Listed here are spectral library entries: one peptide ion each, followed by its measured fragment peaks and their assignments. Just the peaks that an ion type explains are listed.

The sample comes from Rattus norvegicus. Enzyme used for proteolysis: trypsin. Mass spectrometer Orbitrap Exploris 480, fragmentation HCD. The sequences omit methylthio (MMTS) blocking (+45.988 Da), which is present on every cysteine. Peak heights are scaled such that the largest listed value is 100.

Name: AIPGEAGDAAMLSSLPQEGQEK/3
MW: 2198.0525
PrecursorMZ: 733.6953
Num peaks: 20
129.102 4 y1-H2O
147.113 5 y1
157.133 24 a2
185.128 11 b2
284.124 4 PGE internal
355.161 6 PQE internal
408.198 25 y7 2+
461.236 6 y4
527.210 7 PGEAGD internal
590.278 8 y5
669.282 21 PQEGQE internal
718.336 4 y6
815.389 100 y7
853.405 7 b10
928.476 8 y8
984.439 8 b11
1007.971 6 y20 2+
1015.508 11 y9
1102.538 20 y10
1215.628 6 y11
Estimated confidence: 99%

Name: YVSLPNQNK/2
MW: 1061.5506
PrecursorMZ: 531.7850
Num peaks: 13
129.102 21 y1-H2O
130.086 12 y1-NH3
136.076 96 immonium Y
147.113 18 y1
235.144 100 a2
263.139 27 b2
332.157 12 b3-H2O
340.163 10 PNQ internal
350.172 13 b3
503.257 13 y4
583.283 13 y5-NH3
600.311 89 y5
800.426 71 y7
Estimated confidence: 99%

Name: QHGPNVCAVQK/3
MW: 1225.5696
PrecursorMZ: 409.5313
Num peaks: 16
110.071 60 immonium H
129.102 100 y1-H2O
130.086 62 y1-NH3
147.113 66 y1
249.098 10 b2-NH3
257.160 14 y2-H2O
258.144 23 y2-NH3
275.172 15 y2
308.647 10 b6-NH3 2+
323.146 7 b3
374.241 15 y3
445.277 33 y4
516.231 15 b5-H2O
517.215 26 b5-NH3
534.242 28 b5
594.274 41 y5
Estimated confidence: 99%

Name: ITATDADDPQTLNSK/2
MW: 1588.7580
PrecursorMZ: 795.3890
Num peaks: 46
129.102 5 y1-H2O
145.097 8 TA-CO internal
147.113 6 y1
173.092 17 TA internal
187.144 36 a2
197.128 37 b2-H2O
215.139 36 b2
217.081 6 TD internal
234.144 14 y2
268.166 33 b3-H2O
270.108 7 ATD-H2O internal
274.139 6 TAT internal
286.177 5 b3
288.118 10 ATD internal
331.161 6 y3-NH3
348.188 28 y3
359.157 4 ATDA internal
369.212 6 b4-H2O
387.225 6 b4
389.168 5 TATD internal
403.147 4 TDAD internal
442.193 7 DPQT internal
461.272 15 y4
484.240 6 b5-H2O
502.253 6 b5
555.284 5 b6-H2O
562.321 19 y5
573.290 4 b6
643.796 4 y12-H2O 2+
652.803 5 y12 2+
679.312 8 y13-H2O 2+
688.315 6 b7
729.841 9 y14-H2O 2+
769.426 5 y7-H2O
770.407 8 y7-NH3
785.337 4 b8-H2O
786.375 11 precursor-H2O 2+
787.430 100 y7
803.338 7 b8
902.458 28 y8
1017.484 43 y9
1088.521 37 y10
1203.547 43 y11
1304.595 38 y12
1375.631 37 y13
1476.671 8 y14
Estimated confidence: 99%

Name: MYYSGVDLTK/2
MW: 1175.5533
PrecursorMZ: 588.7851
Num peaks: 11
129.103 10 y1-H2O
136.076 47 immonium Y
267.116 100 a2
295.111 25 b2
361.244 7 y3
476.274 10 y4
514.258 10 y9-H2O 2+
632.362 15 y6
719.393 44 y7
882.458 67 y8
1045.521 20 y9
Estimated confidence: 99%

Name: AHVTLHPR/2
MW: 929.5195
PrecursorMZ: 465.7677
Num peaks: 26
110.071 12 immonium H
175.119 3 y1
181.108 22 a2
209.103 100 b2
209.138 4 HV-CO internal
237.135 5 HV internal
255.145 3 y2-NH3
272.172 13 y2
290.161 2 b3-H2O
308.171 23 b3
352.196 2 TLH internal
391.209 3 b4-H2O
409.228 10 y3
421.243 3 y7-H2O 2+
430.248 28 y7 2+
451.268 2 HVTL internal
456.760 3 precursor-H2O 2+
504.295 3 b5-H2O
605.351 1 y5-H2O
606.336 2 y5-NH3
623.362 71 y5
659.361 2 b6
704.419 3 y6-H2O
705.405 5 y6-NH3
722.430 99 y6
859.486 1 y7
Estimated confidence: 99%